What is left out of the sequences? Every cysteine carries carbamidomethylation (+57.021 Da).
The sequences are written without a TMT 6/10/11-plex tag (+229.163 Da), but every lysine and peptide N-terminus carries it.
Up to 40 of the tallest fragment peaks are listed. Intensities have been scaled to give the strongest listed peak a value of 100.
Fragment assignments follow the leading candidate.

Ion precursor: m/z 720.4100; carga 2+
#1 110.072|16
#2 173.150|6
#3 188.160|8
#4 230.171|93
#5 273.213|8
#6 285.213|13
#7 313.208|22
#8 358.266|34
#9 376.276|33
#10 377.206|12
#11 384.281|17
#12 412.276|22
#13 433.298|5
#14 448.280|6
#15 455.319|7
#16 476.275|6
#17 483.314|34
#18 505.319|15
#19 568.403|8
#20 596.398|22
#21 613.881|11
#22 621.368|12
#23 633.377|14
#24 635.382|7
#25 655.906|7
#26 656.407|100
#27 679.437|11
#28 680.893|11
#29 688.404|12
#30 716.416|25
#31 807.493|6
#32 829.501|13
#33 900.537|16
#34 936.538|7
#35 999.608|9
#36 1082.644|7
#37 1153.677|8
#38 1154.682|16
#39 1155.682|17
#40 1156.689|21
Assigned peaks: tag ion = 230.171 | y1-H2O = 358.266 | y1 = 376.276 | b1 = 377.206 | b2-CH4SO = 412.276 | a2 = 448.280 | b2 = 476.275 | b3-CH4SO = 483.314 | y2 = 505.319 | b4-CH4SO = 596.398 | y3 = 633.377 | prec-CH4SO 2+ = 688.404 | y4-CH4SO = 716.416 | y5-CH4SO = 829.501 | y6-CH4SO = 900.537 | y7-CH4SO = 999.608
Proposed peptide: M(+15.99)VALM(+15.99)QEK, probability 90%
PTMs: oxidation on M1 and oxidation on M5
Elemental formula: C56[13C]8H112N12[15N]2O18S2
Theoretical neutral mass: 1438.7930 Da
Share of listed intensity explained: 51%
Order not shown by the fragments: A3-M5

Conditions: Species of origin: Mus musculus. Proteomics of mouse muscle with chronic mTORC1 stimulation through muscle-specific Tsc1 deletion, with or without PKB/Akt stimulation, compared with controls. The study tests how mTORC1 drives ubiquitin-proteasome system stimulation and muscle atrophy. Sample details: material: skeletal muscle. Peptides were generated by digestion with trypsin. The instrument used was Q Exactive HF.